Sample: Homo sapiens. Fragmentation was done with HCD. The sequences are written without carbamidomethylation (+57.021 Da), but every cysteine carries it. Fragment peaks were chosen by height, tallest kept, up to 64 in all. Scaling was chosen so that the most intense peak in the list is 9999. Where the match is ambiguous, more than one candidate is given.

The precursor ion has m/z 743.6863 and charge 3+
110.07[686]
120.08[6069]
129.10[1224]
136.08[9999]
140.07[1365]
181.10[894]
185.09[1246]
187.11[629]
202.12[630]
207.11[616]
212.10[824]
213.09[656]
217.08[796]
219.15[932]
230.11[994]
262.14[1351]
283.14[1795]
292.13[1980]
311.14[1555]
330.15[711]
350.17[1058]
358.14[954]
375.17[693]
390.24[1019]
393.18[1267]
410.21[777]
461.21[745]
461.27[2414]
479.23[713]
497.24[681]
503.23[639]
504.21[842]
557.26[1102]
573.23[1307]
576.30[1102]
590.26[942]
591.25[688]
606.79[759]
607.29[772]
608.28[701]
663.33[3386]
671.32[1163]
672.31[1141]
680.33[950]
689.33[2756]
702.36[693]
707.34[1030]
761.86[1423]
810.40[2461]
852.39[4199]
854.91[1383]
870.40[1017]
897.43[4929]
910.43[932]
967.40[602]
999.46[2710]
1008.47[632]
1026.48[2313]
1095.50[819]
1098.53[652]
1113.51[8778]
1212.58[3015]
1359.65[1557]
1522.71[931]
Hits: {"QTYQSVYFVSESFSDAKDK": 0.99}
Mods: none | Elemental formula: C100H145N23O35 | Protein match: Tyrosine 3-monooxygenase (TH, P07101) | Residues: 456-474 | Protein's organism: Homo sapiens | Residues whose order the peaks leave open: Q1-T2, D18-K19
Explained peaks: imm(F) 120.08 | y1-H2O 129.10 | imm(Y) 136.08 | y3-NH3^2 187.11 | a2 202.12 | b2-H2O 212.10 | b2-NH3 213.09 | int SE 217.08 | b2 230.11 | y2 262.14 | int YF-CO 283.14 | int YQ 292.13 | int YF 311.14 | int SVY 350.17 | b3-H2O 375.17 | y3 390.24 | b3 393.18 | int VYF 410.21 | y4 461.27 | int SVYF 497.24 | b4-H2O 503.23 | b4-NH3 504.21 | y10^2 557.26 | y5 576.30 | b5-H2O 590.26 | b5-NH3 591.25 | y11^2 606.79 | y11^2 13C 607.29 | b5 608.28 | y6 663.33 | y12-H2O^2 671.32 | y12^2 680.33 | b6-H2O 689.33 | b6 707.34 | y13^2 761.86 | y7 810.40 | b7-H2O 852.39 | y15^2 854.91 | b7 870.40 | y8 897.43 | y16-NH3^2 910.43 | b8-H2O 999.46 | y9-H2O 1008.47 | y9 1026.48 | y10-H2O 1095.50 | b9-H2O 1098.53 | y10 1113.51 | y11 1212.58 | y12 1359.65 | y13 1522.71